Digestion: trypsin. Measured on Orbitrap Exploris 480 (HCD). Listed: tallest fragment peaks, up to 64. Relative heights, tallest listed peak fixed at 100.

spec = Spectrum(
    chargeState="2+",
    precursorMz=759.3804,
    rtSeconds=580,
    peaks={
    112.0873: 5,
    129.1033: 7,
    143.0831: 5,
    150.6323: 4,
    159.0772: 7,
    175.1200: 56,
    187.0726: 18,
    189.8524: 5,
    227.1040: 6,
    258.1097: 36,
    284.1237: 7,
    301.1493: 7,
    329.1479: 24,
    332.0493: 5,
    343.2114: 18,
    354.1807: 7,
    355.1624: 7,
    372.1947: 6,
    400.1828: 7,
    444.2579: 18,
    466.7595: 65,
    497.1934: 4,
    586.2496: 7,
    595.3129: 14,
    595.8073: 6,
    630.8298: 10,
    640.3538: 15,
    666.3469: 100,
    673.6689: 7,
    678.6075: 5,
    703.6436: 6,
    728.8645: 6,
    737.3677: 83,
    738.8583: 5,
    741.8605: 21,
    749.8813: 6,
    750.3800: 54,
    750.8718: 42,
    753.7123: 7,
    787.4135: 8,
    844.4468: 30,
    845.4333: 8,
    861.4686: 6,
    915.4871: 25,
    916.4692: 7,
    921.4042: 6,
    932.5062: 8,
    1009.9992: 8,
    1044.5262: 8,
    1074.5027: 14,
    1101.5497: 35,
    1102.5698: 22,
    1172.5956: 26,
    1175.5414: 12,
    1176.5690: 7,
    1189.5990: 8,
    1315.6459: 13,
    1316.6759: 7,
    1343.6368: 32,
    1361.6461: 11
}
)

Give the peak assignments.
112.0873 [immonium R-NH3], 143.0831 [internal AA], 159.0772 [a2], 175.1200 [y1], 187.0726 [b2], 258.1097 [b3], 329.1479 [b4], 343.2114 [y3], 400.1828 [b5], 444.2579 [y4], 466.7595 [y9^2], 586.2496 [b7], 595.3129 [y12^2], 630.8298 [y13^2], 640.3538 [y6-NH3], 666.3469 [y14^2], 750.3800 [parent-H2O^2], 750.8718 [parent-NH3^2], 844.4468 [y8-NH3], 861.4686 [y8], 915.4871 [y9-NH3], 932.5062 [y9], 1044.5262 [y10-NH3], 1074.5027 [b12], 1101.5497 [y11-NH3], 1172.5956 [y12-NH3], 1175.5414 [b13], 1189.5990 [y12], 1315.6459 [a15], 1343.6368 [b15]

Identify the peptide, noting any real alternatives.
* GEAAAGEAGFGRTPAR: 99%